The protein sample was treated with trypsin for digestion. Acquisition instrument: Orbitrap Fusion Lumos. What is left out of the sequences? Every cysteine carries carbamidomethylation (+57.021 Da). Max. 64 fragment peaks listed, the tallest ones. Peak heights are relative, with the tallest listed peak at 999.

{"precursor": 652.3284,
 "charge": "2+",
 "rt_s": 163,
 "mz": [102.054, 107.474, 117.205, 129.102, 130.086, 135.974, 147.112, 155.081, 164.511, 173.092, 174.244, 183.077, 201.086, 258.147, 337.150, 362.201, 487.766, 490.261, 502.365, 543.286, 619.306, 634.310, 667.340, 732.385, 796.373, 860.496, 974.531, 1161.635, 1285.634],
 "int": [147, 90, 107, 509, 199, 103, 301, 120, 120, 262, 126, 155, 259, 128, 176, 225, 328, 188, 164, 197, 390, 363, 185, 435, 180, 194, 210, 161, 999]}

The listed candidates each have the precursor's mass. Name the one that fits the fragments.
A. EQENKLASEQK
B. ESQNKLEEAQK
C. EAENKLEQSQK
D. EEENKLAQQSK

Selected: C, EAENKLEQSQK. Matches among the b and y ions: 1 for A, 1 for B, 9 for C and 3 for D.

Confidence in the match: almost certain, 99%
Annotated peaks: 102.054 [a(1)], 129.102 [y(1)-18], 130.086 [y(1)-17], 147.112 [y(1)], 173.092 [a(2)], 183.077 [b(2)-18], 201.086 [b(2)], 258.147 [y(2)-17], 362.201 [y(3)], 487.766 [y(8)(2+)], 490.261 [y(4)], 543.286 [y(9)-18(2+)], 619.306 [y(5)], 667.340 [b(6)-18], 732.385 [y(6)], 796.373 [b(7)-18], 860.496 [y(7)], 974.531 [y(8)]